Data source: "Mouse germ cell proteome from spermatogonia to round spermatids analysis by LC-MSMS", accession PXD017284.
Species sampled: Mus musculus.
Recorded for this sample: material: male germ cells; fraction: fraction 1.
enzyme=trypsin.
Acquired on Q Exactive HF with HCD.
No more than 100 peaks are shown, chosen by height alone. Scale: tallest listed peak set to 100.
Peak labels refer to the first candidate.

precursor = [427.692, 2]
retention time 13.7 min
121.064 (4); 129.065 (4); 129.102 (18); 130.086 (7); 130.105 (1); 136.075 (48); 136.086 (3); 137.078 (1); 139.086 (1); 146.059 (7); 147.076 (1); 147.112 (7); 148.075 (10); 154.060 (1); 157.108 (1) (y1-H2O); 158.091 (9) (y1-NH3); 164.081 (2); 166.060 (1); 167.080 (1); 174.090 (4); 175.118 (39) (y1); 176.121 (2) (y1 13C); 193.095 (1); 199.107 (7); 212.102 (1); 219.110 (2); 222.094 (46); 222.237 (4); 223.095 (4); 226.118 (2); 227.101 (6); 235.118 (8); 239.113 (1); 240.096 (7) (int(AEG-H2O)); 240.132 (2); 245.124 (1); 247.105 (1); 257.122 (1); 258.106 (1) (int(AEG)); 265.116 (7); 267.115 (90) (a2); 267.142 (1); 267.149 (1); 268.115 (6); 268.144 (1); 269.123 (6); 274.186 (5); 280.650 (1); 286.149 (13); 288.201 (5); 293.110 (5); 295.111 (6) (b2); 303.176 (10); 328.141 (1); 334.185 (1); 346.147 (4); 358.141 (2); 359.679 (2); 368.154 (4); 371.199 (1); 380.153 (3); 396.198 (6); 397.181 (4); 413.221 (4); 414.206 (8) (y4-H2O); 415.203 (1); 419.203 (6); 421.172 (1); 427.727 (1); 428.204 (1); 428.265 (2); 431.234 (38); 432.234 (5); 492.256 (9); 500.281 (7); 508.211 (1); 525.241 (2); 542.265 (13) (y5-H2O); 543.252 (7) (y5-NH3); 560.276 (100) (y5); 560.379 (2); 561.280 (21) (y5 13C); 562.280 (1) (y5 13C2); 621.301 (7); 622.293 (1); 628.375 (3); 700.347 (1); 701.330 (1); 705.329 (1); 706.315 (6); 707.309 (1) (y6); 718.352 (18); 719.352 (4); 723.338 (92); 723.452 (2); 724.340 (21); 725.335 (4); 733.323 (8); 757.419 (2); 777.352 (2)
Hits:
1. FM(+15.99)QAEGR | favoured
2. FM(+15.99)QEAGR | outside chance
The order of two neighbouring residues is in doubt.